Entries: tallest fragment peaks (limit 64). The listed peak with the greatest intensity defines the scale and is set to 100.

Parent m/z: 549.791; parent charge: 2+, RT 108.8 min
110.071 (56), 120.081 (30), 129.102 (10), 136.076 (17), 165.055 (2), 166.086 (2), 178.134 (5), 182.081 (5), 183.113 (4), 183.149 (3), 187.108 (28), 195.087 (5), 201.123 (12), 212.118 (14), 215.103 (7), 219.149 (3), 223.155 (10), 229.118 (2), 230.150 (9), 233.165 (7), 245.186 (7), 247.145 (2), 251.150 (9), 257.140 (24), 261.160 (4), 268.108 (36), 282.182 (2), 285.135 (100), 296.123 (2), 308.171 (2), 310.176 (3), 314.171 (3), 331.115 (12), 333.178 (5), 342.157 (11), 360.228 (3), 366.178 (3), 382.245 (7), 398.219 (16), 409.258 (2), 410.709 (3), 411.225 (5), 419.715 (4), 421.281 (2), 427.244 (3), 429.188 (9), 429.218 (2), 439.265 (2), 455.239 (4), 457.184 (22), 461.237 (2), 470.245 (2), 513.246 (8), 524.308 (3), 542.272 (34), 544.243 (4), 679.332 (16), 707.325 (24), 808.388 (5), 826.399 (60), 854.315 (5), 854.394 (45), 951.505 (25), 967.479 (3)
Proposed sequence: FHIDFGHIL (confidence 99%)
Molecular formula: C54H75N13O12
Intensity explained: 60%
Precursor neutral mass: 1097.567 Da
Peak annotations:
110.071 56 imm. H
120.081 30 imm. F
129.102 10 unassigned
136.076 17 unassigned
165.055 2 unassigned
166.086 2 unassigned
178.134 5 unassigned
182.081 5 unassigned
183.113 4 unassigned
183.149 3 unassigned
187.108 28 unassigned
195.087 5 int. GH
201.123 12 int. ID-CO
212.118 14 unassigned
215.103 7 unassigned
219.149 3 unassigned
223.155 10 int. HI-CO
229.118 2 int. ID
230.150 9 unassigned
233.165 7 unassigned
245.186 7 y(2)
247.145 2 unassigned
251.150 9 int. HI
257.140 24 a(2)
261.160 4 unassigned
268.108 36 unassigned
282.182 2 unassigned
285.135 100 b(2)
296.123 2 unassigned
308.171 2 int. GHI
310.176 3 unassigned
314.171 3 unassigned
331.115 12 unassigned
333.178 5 unassigned
342.157 11 int. FGH
360.228 3 unassigned
366.178 3 int. HID
382.245 7 y(3)
398.219 16 b(3)
409.258 2 unassigned
410.709 3 unassigned
411.225 5 unassigned
419.715 4 unassigned
421.281 2 unassigned
427.244 3 unassigned
429.188 9 unassigned
429.218 2 unassigned
439.265 2 y(4)
455.239 4 int. FGHI
457.184 22 int. DFGH
461.237 2 unassigned
470.245 2 unassigned
513.246 8 b(4)
524.308 3 unassigned
542.272 34 unassigned
544.243 4 unassigned
679.332 16 unassigned
707.325 24 unassigned
808.388 5 unassigned
826.399 60 a(7)
854.315 5 unassigned
854.394 45 b(7)
951.505 25 y(8)
967.479 3 b(8)
Looks chimeric with: DVVFLITKY (2+, m/z 549.32): y(1) 182.081, b(2) 215.103, y(2) 310.176, b(3) 314.171, y(3) 411.225, b(4) 461.237, y(4) 524.308

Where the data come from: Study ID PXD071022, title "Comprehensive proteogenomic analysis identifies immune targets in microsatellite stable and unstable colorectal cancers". Species sampled: Homo sapiens. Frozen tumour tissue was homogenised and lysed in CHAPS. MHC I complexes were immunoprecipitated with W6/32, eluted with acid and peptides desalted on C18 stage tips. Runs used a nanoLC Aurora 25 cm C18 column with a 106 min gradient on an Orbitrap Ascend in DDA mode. Keep in mind that nobody digested this sample with a protease before measuring it. MS used: Orbitrap Ascend.